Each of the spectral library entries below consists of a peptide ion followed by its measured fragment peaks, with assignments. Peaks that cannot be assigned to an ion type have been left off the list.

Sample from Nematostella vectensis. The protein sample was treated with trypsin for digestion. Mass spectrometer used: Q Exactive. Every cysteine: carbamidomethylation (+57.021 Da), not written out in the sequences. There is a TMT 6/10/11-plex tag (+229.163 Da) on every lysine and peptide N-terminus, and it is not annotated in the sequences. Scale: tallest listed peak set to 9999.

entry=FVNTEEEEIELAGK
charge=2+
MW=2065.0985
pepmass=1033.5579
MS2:
230.170  9999 tag ion
377.238  4716 b1
433.296  3576 y2
476.306  2849 b2
504.333  2413 y3
617.417  2016 y4
349.243  1817 a1
1207.567  1802 b8
590.349  1766 b3
376.275  1750 y1
746.459  1180 y5
1078.522  984 b7
820.437  977 b5
1449.689  927 b10
1320.650  906 b9
949.483  867 b6
859.542  854 y6
448.311  740 a2
691.397  718 b4
1562.776  662 b11
988.587  629 y7
1117.624  561 y8
1246.665  479 y9
Confidence: 99%